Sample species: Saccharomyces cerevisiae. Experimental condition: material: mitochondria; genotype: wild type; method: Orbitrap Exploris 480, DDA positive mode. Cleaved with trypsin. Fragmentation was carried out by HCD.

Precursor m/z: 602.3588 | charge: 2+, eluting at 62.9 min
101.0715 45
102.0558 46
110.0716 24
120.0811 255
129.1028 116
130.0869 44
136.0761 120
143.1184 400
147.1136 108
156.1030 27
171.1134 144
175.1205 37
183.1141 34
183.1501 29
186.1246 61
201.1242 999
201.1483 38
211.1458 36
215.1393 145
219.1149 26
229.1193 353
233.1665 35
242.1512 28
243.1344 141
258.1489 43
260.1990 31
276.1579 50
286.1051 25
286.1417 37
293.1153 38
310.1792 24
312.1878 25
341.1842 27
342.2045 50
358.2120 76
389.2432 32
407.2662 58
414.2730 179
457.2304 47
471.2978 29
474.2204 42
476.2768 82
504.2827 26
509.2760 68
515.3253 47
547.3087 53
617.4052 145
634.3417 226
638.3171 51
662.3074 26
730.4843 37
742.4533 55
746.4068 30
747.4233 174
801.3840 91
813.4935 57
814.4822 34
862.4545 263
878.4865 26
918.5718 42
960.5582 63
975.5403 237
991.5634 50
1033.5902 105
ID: AVDSTLPIFIK (90%)
Mods: none
Elemental formula: C57H94N12O16
Theoretical neutral mass: 1202.6911 Da
Precursor mass error: +9.9 ppm
Matched intensity: 28%
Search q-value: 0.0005
Order taken from the database: A1-V2, S4-T5, P7-I8
Fragment assignments: 147.1136 (y1 +K), 260.1990 (y2 +I), 407.2662 (y3 +F), 617.4052 (y5 +PI), 730.4843 (y6 +L), 918.5718 (y8 +ST), 1033.5902 (y9 +D), 171.1134 (b2 +AV), 286.1417 (b3 +D), 474.2204 (b5 +ST), 129.1028 (y1-H2O), 130.0869 (y1-NH3), 143.1184 (a2), 258.1489 (a3), 358.2120 (internal PIF), 471.2978 (internal LPIF), 120.0811 (F immonium)
Likely co-fragmented peptide: DILDISASLEK, charge 2, m/z 602.33; its peaks: 229.1193 (b2), 276.1579 (y2), 342.2045 (b3), 389.2432 (y3), 457.2304 (b4), 476.2768 (y4), 547.3087 (y5), 634.3417 (y6), 747.4233 (y7), 862.4545 (y8), 975.5403 (y9)